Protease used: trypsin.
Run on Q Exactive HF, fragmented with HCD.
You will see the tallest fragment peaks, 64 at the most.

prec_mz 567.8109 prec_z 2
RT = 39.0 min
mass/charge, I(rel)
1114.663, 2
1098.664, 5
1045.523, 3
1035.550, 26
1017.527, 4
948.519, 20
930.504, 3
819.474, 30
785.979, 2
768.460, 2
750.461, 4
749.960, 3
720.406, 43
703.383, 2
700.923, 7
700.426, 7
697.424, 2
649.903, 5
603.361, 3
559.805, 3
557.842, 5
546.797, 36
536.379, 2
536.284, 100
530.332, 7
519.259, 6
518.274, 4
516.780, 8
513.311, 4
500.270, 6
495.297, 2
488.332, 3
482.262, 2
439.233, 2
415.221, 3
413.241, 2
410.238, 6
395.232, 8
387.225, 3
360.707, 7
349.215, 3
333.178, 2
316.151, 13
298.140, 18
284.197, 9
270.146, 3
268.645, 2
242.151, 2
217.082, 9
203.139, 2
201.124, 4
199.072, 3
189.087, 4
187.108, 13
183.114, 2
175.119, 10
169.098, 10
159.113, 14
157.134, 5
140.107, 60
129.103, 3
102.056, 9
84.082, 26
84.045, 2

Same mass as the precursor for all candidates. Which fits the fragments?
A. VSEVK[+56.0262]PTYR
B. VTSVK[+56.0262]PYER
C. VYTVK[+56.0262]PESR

A (VSEVK[+56.0262]PTYR).

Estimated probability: 90%
Fragment annotation:
84.05 immonium E-H2O
102.06 immonium E
159.11 a2
169.10 b2-H2O
175.12 y1
187.11 b2
189.09 int SE-CO
199.07 int SE-H2O
217.08 int SE
268.65 y4²⁺
284.20 int VK[+56.0262]
298.14 b3-H2O
316.15 b3
360.71 y5²⁺
387.23 a4
395.23 int EVK[+56.0262]-H2O
410.24 y6²⁺
413.24 int EVK[+56.0262]
415.22 b4
439.23 y3
500.27 int SEVK[+56.0262]
518.27 y8²⁺
519.26 y4-NH3
536.28 y4
703.38 y5-NH3
720.41 y5
819.47 y6
930.50 y7-H2O
948.52 y7
1017.53 y8-H2O
1035.55 y8